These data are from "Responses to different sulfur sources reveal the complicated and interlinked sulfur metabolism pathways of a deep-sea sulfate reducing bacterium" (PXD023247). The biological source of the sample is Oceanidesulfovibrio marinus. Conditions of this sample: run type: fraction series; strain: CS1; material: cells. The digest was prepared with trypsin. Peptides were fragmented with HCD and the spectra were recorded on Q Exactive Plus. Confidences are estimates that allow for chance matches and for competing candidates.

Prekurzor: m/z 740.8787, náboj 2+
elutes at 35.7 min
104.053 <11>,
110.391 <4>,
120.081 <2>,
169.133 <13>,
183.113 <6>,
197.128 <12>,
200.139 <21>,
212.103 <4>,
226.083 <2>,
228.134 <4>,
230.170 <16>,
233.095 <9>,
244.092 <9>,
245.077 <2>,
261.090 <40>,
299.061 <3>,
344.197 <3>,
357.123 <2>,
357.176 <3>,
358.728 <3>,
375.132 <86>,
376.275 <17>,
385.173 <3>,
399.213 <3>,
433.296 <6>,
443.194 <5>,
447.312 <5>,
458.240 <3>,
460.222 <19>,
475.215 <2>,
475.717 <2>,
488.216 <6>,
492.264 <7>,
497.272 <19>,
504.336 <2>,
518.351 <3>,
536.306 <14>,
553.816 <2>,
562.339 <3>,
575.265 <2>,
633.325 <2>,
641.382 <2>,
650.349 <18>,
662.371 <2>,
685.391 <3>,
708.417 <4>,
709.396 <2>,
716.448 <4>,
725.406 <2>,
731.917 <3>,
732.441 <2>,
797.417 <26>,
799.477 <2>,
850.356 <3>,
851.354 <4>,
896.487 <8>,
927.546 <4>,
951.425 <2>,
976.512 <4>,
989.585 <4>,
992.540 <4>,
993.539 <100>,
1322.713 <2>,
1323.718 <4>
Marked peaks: y1 at 376.275, y2 at 536.306, y3 at 650.349, y4 at 797.417, y5 at 896.487, y6 at 993.539, y6++ at 497.272, y7++ at 553.816, b2 at 261.090, b3 at 375.132, b4 at 488.216, y3-NH3 at 633.325, y6-NH3 at 976.512, b3-H2O at 357.123, a2 at 233.095, a4 at 460.222, PV-CO internal at 169.133, PV internal at 197.128, NI-CO internal at 200.139, EN-H2O internal at 226.083, NI internal at 228.134, EN internal at 244.092, PVF internal at 344.197, ENI internal at 357.176, PVFN internal at 458.240, Imm-M at 104.053, Imm-F at 120.081, whole tag at 230.170
Proposed peptides:
1. MENIPVFNC[Carbamidomethyl]K[TMT6plex] (99%)
PTMs: carbamidomethylation on C9 and a TMT 6/10/11-plex tag on K10; Formula: C62[13C]4H106N15[15N]O18S2; Monoisotopic mass: 1479.7417 Da; Precursor mass error: +0.8 ppm; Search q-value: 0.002; Order taken from the database: M1-E2